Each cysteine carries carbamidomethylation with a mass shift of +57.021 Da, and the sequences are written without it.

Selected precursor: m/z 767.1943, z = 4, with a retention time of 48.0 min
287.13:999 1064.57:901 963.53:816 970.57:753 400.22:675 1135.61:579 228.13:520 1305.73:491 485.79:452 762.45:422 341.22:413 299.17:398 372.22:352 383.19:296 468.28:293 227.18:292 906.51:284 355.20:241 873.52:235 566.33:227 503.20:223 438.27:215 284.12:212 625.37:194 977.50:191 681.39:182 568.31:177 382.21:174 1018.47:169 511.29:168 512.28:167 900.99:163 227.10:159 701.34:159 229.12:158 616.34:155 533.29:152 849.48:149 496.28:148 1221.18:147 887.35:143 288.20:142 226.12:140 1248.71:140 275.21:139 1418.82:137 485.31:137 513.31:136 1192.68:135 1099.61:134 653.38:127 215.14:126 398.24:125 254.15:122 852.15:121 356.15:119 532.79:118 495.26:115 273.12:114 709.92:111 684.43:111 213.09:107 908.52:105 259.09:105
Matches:
- TANLILGQVNLKPDAVLGLATGGSPVGAYKK (99%)
Mods: none
Molecular formula: C138H233N37O41
Precursor error: +6.4 ppm
Explained intensity: 66%
Bond coverage: 17 of 30
Peak labels:
- 213.09: PD internal
- 227.18: LI internal
- 228.13: NL internal
- 254.15: PVG internal
- 275.21: y2+
- 284.12: PDA internal
- 287.13: b3+
- 299.17: ANL internal
- 341.22: NLI internal
- 372.22: a4+
- 382.21: b4-H2O+
- 383.19: b4-NH3+
- 398.24: LGQV internal
- 400.22: b4+
- 438.27: y3+
- 485.31: a5+
- 496.28: b5-NH3+
- 513.31: b5+
- 532.79: y11++
- 533.29: y11++ M+1
- 566.33: y5+
- 568.31: y12++
- 616.34: y13-NH3++
- 681.39: y21+++
- 762.45: y7+
- 849.48: y8+
- 900.99: y19++
- 906.51: y9+
- 963.53: y10+
- 1064.57: y11+
- 1135.61: y12+
- 1192.68: b25-NH3++
- 1248.71: y13+
- 1305.73: y14+
- 1418.82: y15+

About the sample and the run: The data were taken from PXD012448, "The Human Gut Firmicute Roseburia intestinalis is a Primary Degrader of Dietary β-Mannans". Organism(s): Roseburia intestinalis L1-82. The study asks how the gut Firmicute Roseburia intestinalis degrades dietary β-mannans. Cultures grown on YCFA with glucose or acetylated galactoglucomannan (AcGGM) as sole carbon source were compared by label-free proteomics of gel-fractionated proteins. Mid-exponential cultures; bead-beating lysis, TCA precipitation, SDS-PAGE cut into five slices, in-gel tryptic digestion, C18 ZipTip desalting; nanoLC-MS/MS on Q Exactive; MaxQuant label-free quantification. The sample: strain: L1-82; genome: PRJNA30005; medium: YCFA with 0.5% acetylated galactoglucomannan; time: mid-exponential phase. Digested with trypsin. Instrument = Q Exactive; fragmentation = HCD.